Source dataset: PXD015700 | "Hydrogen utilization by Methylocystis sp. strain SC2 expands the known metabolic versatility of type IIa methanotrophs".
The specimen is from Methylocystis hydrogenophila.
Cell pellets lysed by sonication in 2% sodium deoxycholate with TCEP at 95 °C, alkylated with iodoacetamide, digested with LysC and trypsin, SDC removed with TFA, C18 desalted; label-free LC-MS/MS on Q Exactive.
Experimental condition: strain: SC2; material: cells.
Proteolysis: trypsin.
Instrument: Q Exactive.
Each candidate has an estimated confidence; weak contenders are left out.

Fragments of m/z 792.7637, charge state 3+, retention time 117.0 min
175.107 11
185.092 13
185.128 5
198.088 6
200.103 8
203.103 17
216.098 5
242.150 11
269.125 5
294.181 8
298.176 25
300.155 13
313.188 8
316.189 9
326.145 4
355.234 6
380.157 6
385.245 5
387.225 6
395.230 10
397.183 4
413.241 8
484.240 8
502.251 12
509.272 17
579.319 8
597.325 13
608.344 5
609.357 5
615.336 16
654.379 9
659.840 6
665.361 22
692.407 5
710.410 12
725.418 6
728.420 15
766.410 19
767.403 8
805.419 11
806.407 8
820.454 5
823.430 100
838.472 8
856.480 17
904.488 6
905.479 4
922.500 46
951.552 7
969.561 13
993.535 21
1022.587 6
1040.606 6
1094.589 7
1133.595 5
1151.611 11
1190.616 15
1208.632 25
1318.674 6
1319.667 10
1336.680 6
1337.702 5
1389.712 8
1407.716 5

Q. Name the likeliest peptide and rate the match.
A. TTLADLLQLAQGGTAVGTGVNTFK (99%)

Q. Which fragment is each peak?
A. 175.107 a2; 185.092 b2-H2O; 185.128 internal-LA; 198.088 internal-NT-H2O; 200.103 internal-AQ; 203.103 b2; 216.098 internal-NT; 242.150 internal-LQ; 294.181 y2; 298.176 b3-H2O; 300.155 internal-LAD; 313.188 internal-QLA; 316.189 b3; 355.234 internal-LLQ; 387.225 b4; 395.230 y3; 413.241 internal-LADL; 484.240 b5-H2O; 502.251 b5; 509.272 y4; 597.325 b6-H2O; 608.344 y5; 615.336 b6; 659.840 y14-H2O 2+; 665.361 y6; 710.410 b7-H2O; 728.420 b7; 766.410 y7; 805.419 y8-H2O; 806.407 y8-NH3; 823.430 y8; 838.472 b8-H2O; 856.480 b8; 904.488 y9-H2O; 905.479 y9-NH3; 922.500 y9; 951.552 b9-H2O; 969.561 b9; 993.535 y10; 1022.587 b10-H2O; 1040.606 b10; 1094.589 y11; 1133.595 y12-H2O; 1151.611 y12; 1190.616 y13-H2O; 1208.632 y13; 1318.674 y14-H2O; 1319.667 y14-NH3; 1336.680 y14; 1389.712 y15-H2O; 1407.716 y15